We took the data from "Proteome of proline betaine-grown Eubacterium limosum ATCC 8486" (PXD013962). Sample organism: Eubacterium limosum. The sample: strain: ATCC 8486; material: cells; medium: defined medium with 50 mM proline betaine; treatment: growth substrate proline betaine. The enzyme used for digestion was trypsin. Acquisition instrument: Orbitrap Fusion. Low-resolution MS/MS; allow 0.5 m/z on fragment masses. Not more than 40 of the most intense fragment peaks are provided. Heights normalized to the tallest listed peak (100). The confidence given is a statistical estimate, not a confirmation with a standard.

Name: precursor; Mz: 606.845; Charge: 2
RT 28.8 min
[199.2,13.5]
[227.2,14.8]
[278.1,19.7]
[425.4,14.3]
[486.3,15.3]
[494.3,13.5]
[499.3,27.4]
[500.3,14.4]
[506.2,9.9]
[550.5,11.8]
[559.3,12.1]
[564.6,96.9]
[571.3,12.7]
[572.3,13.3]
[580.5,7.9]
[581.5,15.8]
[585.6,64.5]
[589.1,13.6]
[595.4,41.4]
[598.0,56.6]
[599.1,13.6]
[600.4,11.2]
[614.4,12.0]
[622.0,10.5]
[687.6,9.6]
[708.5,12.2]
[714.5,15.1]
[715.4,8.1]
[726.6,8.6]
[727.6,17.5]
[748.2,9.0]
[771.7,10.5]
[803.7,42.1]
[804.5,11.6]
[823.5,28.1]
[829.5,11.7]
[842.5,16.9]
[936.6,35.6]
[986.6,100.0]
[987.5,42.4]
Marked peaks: y5 at 499.3 | y6 +D at 614.4 | y7 +I at 727.6 | y8 +D at 842.5 | y10 +GS at 986.6 | y11++ +L at 550.5 | b2 +LL at 227.2 | b5 +GSD at 486.3 | b7 +ID at 714.5 | a2 at 199.2 | p-H2O++ at 598.0 | b7 M+1 at 715.4 | y10 M+1 at 987.5
Best candidate: LLGSDIDPAALK - 99%
Modified residues: none
Calculated mass: 1211.6762 Da
Observed mass: 1211.675 Da